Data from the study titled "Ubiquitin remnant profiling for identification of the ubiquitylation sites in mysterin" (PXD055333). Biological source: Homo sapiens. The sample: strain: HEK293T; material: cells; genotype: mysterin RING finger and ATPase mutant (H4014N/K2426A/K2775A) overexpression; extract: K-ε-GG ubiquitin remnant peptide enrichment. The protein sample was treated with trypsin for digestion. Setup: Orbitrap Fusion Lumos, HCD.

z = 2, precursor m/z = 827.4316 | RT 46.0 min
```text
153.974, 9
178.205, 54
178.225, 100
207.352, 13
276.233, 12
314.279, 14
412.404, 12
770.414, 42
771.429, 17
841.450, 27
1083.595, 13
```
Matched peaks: 770.414 = y7, 841.450 = y8, 1083.595 = y9
Ranking: {"EIQEAK[GG]APSPSINR": "possible"}